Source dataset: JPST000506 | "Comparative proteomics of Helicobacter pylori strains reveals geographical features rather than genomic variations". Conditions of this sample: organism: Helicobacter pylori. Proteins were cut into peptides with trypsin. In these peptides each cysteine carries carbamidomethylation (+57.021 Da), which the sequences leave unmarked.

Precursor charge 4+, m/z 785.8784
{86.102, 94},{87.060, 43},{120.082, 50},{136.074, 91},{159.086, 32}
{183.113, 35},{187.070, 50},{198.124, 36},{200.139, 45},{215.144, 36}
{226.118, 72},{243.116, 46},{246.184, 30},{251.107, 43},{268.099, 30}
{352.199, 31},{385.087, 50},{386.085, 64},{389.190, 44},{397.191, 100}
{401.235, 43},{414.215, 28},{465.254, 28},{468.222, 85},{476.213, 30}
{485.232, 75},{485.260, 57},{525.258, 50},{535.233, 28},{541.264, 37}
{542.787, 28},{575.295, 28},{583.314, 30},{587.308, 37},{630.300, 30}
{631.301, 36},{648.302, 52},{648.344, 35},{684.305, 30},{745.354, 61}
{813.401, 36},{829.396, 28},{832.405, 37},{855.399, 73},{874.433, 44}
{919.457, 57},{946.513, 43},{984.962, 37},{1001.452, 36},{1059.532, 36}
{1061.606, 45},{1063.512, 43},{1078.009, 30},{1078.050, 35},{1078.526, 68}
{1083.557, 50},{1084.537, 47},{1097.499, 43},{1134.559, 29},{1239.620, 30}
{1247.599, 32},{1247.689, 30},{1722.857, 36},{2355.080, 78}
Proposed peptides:
- QVWAYPQIGEMDSYLLYHEELESLVK - high
PTMs: none; Theoretical neutral mass: 3139.5212 Da; Precursor mass error: -11.7 ppm; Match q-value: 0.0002; Residues the ladder does not order: Q1-W3, G9-M11, D12-Y17, E19-L24, V25-K26
Identified fragments: y2 at 246.184, y8 at 946.513, y9 at 1083.557, y15++ at 919.457, y18++ at 1078.009, y19++ at 1134.559, b3 at 414.215, b4 at 485.260, b5 at 648.302, b6 at 745.354, y8-NH3++ at 465.254, b3-NH3 at 397.191, b4-NH3 at 468.222, b5-H2O at 630.300, b7-H2O at 855.399, a2 at 200.139, imm(Y) at 136.074